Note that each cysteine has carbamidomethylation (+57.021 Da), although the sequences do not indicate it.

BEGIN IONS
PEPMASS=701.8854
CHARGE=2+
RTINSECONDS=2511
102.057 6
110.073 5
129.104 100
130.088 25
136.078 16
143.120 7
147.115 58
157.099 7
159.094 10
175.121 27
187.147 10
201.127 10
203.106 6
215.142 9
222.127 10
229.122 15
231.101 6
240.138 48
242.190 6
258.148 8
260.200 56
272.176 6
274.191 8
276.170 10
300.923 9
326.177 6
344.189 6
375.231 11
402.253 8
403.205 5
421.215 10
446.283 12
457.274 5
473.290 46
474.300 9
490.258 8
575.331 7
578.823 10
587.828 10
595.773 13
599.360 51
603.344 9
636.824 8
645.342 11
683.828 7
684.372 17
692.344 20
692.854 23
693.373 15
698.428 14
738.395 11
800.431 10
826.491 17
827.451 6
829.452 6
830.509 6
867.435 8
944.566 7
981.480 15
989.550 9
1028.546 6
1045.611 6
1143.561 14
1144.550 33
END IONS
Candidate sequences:
  LDETNKVIDDLK (firm)
PTMs: none
Mass error: +15.0 ppm
Matched intensity: 41%
Bonds covered: 9 of 11
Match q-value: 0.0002
Residues the ladder does not order: T4-N5, K6-V7
Identified fragments:
147.115,y1 +K
260.200,y2 +L
375.231,y3 +D
490.258,y4 +D
603.344,y5 +I
830.509,y7 +KV
1045.611,y9 +TN
587.828,y10(2+) +E
645.342,y11(2+) +D
229.122,b2 +LD
800.431,b7
1028.546,b9 +ID
1143.561,b10 +D
129.104,y1-H2O
130.088,y1-NH3
242.190,y2-H2O
578.823,y10-H2O(2+)
636.824,y11-NH3(2+)
201.127,a2
693.373,precursor-NH3(2+)
102.057,immonium E
Probable co-eluting peptide: EKYNEYEWIK [z=2] - b2 258.148, b3 421.215, y3 446.283, y4 575.331, y5 738.395, y6 867.435, y7 981.480, y8 1144.550

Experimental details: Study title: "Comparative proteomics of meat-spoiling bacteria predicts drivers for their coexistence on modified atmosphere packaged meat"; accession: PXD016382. Experimental condition: material: bacterial cells; medium: meat simulation medium; time: exponential growth phase. Digestion enzyme: trypsin. Fragment spectra were generated by HCD and measured on Q Exactive HF-X.